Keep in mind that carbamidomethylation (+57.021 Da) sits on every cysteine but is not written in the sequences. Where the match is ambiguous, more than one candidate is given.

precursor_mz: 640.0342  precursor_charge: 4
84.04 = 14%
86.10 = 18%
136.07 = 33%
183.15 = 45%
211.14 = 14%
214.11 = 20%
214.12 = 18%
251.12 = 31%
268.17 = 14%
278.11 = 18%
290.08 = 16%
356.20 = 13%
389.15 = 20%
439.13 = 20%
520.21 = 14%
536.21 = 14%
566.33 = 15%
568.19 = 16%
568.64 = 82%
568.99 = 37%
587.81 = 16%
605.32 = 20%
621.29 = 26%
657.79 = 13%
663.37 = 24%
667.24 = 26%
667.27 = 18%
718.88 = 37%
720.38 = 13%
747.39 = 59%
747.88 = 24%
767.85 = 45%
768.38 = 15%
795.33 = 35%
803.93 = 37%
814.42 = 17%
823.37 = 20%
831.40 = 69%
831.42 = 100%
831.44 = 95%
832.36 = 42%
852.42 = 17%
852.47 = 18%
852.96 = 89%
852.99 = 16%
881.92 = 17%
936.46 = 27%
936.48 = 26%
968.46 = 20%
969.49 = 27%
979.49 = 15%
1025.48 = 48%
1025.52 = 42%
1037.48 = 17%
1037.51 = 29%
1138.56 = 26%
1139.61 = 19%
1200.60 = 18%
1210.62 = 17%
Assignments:
m/z 936.46: y9
m/z 1037.51: y10
m/z 1200.60: y11
m/z 767.85: y14(2+)
m/z 832.36: y15(2+)
m/z 881.92: y16(2+)
m/z 568.19: b4
m/z 667.27: b5
m/z 795.33: b6
m/z 823.37: y15-H2O(2+)
m/z 251.12: a2
m/z 136.07: imm(Y)
Top candidate: FMCEVQVEGYNYTGMGNSTNKK
Match probability: 90%
Runners-up: none
PTMs: only the fixed ones; Share of listed intensity explained: 19%; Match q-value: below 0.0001; Protein: ATP-dependent RNA helicase A (DHX9, Q08211); Species: Homo sapiens; Observed mass: 2556.108 Da

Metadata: Species of origin: Homo sapiens. The sample: material: induced pluripotent stem cells; strain: 32R1-P32. The protein sample was treated with trypsin for digestion. The peptides were measured on TripleTOF 5600.